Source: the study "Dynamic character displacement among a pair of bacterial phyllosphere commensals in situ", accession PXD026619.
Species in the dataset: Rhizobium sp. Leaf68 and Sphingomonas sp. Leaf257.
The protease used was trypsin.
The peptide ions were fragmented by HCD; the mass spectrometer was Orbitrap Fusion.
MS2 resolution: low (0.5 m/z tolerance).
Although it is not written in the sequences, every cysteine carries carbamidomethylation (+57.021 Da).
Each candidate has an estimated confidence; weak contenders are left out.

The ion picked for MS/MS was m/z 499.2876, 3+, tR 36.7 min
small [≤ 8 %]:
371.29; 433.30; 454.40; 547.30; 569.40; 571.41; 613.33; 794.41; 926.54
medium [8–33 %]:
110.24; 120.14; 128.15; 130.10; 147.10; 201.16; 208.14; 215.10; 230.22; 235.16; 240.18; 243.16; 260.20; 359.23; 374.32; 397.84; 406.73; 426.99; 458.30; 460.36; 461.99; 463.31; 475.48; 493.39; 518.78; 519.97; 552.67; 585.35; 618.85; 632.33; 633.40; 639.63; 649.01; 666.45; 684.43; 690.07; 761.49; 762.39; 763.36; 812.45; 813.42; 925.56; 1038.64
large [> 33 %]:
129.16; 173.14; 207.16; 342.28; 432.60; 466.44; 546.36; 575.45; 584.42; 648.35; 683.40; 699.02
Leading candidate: VTKEILEHATNLK (confident, 99%)
Formula: C66H114N18O21
Theoretical neutral mass: 1494.8406 Da
Error: +0.3 ppm
Intensity explained: 64%
Neutral mass: 1494.841 Da
Residues the ladder does not order: A9-T10
Ions assigned: {"147.10": "y1", "260.20": "y2", "374.32": "y3", "546.36": "y5", "683.40": "y6", "342.28": "y6²⁺", "812.45": "y7", "406.73": "y7²⁺", "925.56": "y8", "463.31": "y8²⁺", "1038.64": "y9", "519.97": "y9²⁺", "584.42": "y10²⁺", "648.35": "y11²⁺", "432.60": "y11³⁺", "699.02": "y12²⁺", "466.44": "y12³⁺", "201.16": "b2", "458.30": "b4", "571.41": "b5", "618.85": "b11²⁺", "129.16": "y1-H2O", "243.16": "y2-NH3", "794.41": "y7-H2O", "454.40": "y8-H2O²⁺", "690.07": "y12-H2O²⁺", "173.14": "a2", "475.48": "y4 or b8²⁺", "493.39": "parent-H2O³⁺", "110.24": "immonium H", "547.30": "y5 M+1", "926.54": "y8 M+1"}